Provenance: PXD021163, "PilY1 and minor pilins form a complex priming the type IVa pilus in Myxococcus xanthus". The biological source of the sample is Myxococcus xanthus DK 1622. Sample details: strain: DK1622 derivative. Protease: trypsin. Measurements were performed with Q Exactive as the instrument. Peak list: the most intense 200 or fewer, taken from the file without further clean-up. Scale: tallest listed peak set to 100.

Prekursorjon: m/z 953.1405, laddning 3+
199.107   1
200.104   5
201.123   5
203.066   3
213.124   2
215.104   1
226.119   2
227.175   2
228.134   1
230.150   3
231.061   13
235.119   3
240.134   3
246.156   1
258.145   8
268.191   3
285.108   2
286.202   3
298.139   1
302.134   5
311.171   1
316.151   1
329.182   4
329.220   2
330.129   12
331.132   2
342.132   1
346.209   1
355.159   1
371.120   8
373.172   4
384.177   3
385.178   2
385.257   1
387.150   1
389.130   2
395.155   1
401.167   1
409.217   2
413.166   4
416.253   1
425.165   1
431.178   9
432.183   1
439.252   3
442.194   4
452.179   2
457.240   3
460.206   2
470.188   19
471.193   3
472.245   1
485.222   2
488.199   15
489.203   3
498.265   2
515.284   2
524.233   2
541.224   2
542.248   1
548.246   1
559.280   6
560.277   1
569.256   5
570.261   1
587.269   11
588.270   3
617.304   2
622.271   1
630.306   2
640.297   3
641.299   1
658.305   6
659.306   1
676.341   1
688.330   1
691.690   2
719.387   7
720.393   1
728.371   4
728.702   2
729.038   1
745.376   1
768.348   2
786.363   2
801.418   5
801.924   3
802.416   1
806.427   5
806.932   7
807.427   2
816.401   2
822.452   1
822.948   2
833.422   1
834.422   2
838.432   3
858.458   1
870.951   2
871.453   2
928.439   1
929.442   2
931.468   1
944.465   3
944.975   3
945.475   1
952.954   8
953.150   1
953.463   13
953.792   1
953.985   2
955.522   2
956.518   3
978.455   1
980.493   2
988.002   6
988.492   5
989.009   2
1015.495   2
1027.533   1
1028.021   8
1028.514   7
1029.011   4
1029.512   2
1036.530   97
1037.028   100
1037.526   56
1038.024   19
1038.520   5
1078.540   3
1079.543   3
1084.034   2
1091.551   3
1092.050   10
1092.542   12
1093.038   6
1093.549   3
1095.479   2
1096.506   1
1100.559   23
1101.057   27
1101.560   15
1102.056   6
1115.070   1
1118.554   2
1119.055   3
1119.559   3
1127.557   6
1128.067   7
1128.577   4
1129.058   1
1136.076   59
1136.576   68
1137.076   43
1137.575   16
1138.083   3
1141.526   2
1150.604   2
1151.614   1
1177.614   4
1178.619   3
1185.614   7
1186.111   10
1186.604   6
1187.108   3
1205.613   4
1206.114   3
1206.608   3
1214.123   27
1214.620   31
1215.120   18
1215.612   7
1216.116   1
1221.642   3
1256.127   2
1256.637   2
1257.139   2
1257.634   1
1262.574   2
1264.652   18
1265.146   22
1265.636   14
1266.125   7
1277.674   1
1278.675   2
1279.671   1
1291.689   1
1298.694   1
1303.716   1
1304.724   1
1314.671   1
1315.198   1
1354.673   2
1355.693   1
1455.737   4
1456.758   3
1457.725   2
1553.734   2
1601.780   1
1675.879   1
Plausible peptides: {"DDVTGVAQPSFERPHALGFNTMLQAR": "99%"}
Elemental formula: C124H193N37O39S
Calculated monoisotopic mass: 2856.3977 Da
Cleavages seen: 16 of 25
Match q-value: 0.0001
Source protein: DUF1302 domain-containing protein (MXAN_2659, Q1D8Z5)
Position in protein: 485-510
Residues the ladder does not order: S10-F11, R13-H15, L17-G18, T21-Q24, A25-R26
Peak labels:
1037.028 → y18^2 isotope
1036.530 → y18^2
1136.576 → y20^2 isotope
1136.076 → y20^2
1037.526 → y18^2 2nd isotope
1137.076 → y20^2 2nd isotope
1214.620 → y22^2 isotope
1101.057 → y19^2 isotope
1214.123 → y22^2
1100.559 → y19^2
1265.146 → y23^2 isotope
470.188 → b5-H2O
1038.024 → y18^2 3rd isotope
1215.120 → y22^2 2nd isotope
1264.652 → y23^2
1137.575 → y20^2 3rd isotope
1101.560 → y19^2 2nd isotope
488.199 → b5
1265.636 → y23^2 2nd isotope
231.061 → b2
1092.542 → y19-NH3^2 isotope
330.129 → b3
587.269 → b6
1186.111 → y21^2 isotope
1092.050 → y19-NH3^2
431.178 → b4
258.145 → internal VTG
1028.021 → y18-NH3^2
1185.614 → y21^2
1215.612 → y22^2 3rd isotope
719.387 → y6
1028.514 → y18-NH3^2 isotope
806.932 → y14^2 isotope
1128.067 → y20-NH3^2 isotope
1186.604 → y21^2 2nd isotope
1127.557 → y20-NH3^2
658.305 → b7
1102.056 → y19^2 3rd isotope
1093.038 → y19-NH3^2 2nd isotope
988.002 → y17^2
569.256 → b6-H2O
806.427 → y14^2
200.104 → internal AQ
302.134 → a3
201.123 → internal VT
413.166 → b4-H2O
1205.613 → y22-NH3^2
1029.011 → y18-NH3^2 2nd isotope
329.182 → internal TGVA
1128.577 → y20-NH3^2 2nd isotope
373.172 → internal DVTG
1091.551 → y19-H2O^2
640.297 → b7-H2O
203.066 → a2
588.270 → b6 isotope
471.193 → b5-H2O isotope
1206.114 → y22-NH3^2 isotope
235.119 → internal PH
1221.642 → y11
1206.608 → y22-NH3^2 2nd isotope
489.203 → b5 isotope
240.134 → internal VTG-H2O
1187.108 → y21^2 3rd isotope
786.363 → b8
226.119 → internal QP
630.306 → a7
1150.604 → y10
460.206 → a5
617.304 → internal PSFER
871.453 → y15^2 isotope
1029.512 → y18-NH3^2 3rd isotope
807.427 → y14^2 2nd isotope
980.493 → y8
816.401 → y7-NH3
331.132 → b3 isotope
1256.127 → y23-NH3^2
1257.139 → y23-NH3^2 2nd isotope
870.951 → y15^2
1256.637 → y23-NH3^2 isotope
768.348 → b8-H2O
1257.634 → y23-NH3^2 3rd isotope
228.134 → internal GVA
1151.614 → y10 isotope
316.151 → internal DVT
246.156 → y2
570.261 → b6-H2O isotope
215.104 → internal DV
641.299 → b7-H2O isotope
298.139 → internal DVT-H2O
432.183 → b4 isotope
720.393 → y6 isotope
659.306 → b7 isotope
833.422 → y7